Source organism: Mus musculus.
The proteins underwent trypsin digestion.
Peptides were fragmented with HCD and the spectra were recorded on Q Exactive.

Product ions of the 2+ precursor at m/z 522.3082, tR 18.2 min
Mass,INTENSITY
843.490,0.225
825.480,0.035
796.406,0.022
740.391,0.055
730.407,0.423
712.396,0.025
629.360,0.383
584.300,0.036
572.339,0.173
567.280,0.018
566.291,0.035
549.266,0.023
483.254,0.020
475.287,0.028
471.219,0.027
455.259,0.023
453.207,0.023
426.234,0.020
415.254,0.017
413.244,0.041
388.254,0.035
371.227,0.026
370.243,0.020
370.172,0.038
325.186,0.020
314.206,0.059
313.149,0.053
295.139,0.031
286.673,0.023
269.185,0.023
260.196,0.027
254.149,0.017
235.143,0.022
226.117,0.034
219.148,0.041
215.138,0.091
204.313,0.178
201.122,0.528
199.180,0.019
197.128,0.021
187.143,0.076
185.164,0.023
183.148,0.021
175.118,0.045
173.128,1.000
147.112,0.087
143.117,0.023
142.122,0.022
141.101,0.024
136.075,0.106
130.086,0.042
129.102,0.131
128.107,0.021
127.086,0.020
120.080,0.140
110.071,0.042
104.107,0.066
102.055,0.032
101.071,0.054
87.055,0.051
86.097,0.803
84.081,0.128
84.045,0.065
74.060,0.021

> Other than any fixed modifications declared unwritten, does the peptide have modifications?
No, nothing to report.

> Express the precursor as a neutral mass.
Applying (m/z − 1.00728) × 2 yields 1042.602 Da.

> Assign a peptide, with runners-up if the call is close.
SLLTGPSQLK
ID confidence: secure

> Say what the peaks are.
74.06 is imm. T, 84.05 is imm. Q-NH3, 84.08 is imm. K-NH3, 86.10 is imm. L/I, 101.07 is imm. Q, 129.10 is y1-H2O, 130.09 is y1-NH3, 147.11 is y1, 173.13 is a2, 187.14 is int LT-CO, 197.13 is int LT-H2O, 201.12 is b2, 215.14 is int LT, 260.20 is y2, 286.67 is y5^2+, 295.14 is int PSQ-H2O, 313.15 is int PSQ, 314.21 is b3, 370.17 is int GPSQ, 370.24 is y3-H2O, 371.23 is y3-NH3, 388.25 is y3, 413.24 is y8-H2O^2+, 415.25 is b4, 426.23 is int PSQL, 475.29 is y4, 572.34 is y5, 629.36 is y6, 712.40 is y7-H2O, 730.41 is y7, 825.48 is y8-H2O, 843.49 is y8

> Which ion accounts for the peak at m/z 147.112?
m/z 147.112 = y1; the last residue (K), charge 1+.

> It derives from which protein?
Phosphoglucomutase-like protein 5 (Pgm5, Q8BZF8), residues 215 to 224.

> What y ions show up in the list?
y1, y2, y3, y4, y5, y6, y7 and y8.

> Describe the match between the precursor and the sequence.
-0.4 ppm, based on a calculated m/z of 522.3084.